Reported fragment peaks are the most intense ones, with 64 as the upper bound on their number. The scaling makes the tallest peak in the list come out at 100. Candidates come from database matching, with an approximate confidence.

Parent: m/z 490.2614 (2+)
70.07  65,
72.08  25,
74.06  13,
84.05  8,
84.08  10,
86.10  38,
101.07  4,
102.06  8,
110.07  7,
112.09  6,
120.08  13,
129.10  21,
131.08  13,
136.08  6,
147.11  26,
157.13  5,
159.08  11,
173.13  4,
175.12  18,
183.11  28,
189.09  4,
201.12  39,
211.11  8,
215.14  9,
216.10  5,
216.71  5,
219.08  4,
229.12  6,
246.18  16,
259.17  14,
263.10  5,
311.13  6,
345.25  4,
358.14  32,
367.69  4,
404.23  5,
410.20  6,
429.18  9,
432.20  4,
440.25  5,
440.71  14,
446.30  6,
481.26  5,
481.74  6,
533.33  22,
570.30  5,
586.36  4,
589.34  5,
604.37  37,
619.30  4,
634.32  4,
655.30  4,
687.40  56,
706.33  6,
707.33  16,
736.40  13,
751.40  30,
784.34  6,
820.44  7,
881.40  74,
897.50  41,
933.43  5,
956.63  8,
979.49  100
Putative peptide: EVM(+15.99)ASTVVK
Estimated probability: 0.99
Molecular formula: C41H74N10O15S
Calculated mass: 978.5056 Da
Error: +2.7 ppm
Intensity explained: 40%
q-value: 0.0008
From protein: NAD(P)H-hydrate epimerase (NAXE, Q8NCW5)
Species: Homo sapiens
Residues whose order the peaks leave open: E1-V2
Fragment ions:
mz,ion
72.08,imm(V)
74.06,imm(T)
84.05,imm(E-H2O)
84.08,imm(K-NH3)
102.06,a1
129.10,y1-H2O
147.11,y1
201.12,a2
211.11,b2-H2O
215.14,y4-NH3++
229.12,b2
246.18,y2
345.25,y3
358.14,b3-H2O
367.69,y7-NH3++
429.18,b4-H2O
446.30,y4
481.26,precursor-H2O++
533.33,y5
586.36,y6-H2O
604.37,y6
687.40,y7-CH4SO
751.40,y7

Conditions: Species: Homo sapiens. Recorded for this sample: extract: MHC class I immunoprecipitated peptides. Measurement was carried out with no protease digestion. The experiment used orbitrap as its mass spectrometer.